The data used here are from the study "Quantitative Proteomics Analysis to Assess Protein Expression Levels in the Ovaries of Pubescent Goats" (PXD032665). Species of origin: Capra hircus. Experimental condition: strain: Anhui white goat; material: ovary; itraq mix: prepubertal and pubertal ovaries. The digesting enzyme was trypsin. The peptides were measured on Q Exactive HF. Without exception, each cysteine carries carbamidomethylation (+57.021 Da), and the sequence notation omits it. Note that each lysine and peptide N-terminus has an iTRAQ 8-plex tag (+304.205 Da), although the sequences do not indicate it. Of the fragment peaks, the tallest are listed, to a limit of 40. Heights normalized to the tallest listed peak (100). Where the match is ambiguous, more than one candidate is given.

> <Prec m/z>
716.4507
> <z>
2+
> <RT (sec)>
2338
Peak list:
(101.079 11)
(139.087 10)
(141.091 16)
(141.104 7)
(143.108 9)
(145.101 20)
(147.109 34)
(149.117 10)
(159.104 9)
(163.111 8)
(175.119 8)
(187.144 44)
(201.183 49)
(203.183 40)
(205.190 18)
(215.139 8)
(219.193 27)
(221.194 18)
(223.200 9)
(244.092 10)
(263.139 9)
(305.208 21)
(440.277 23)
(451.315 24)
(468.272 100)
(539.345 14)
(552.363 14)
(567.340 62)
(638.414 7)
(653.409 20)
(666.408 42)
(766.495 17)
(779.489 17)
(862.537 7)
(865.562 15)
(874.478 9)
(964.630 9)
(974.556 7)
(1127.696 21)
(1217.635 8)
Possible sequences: {"YVVLTTK": 0.99}
Mods: only the fixed ones
Elemental formula: C53[13C]14H114N14[15N]2O17
Precursor mass error: -6.3 ppm
Matched intensity: 52%
Bonds covered: 6 of 6
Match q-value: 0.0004
Peak identities: 187.144 int. LT-CO | 215.139 int. LT | 440.277 a1 | 451.315 y1 | 468.272 b1 | 539.345 a2 | 552.363 y2 | 567.340 b2 | 638.414 a3 | 653.409 y3 | 666.408 b3 | 766.495 y4 | 779.489 b4 | 862.537 b5-H2O | 865.562 y5 | 964.630 y6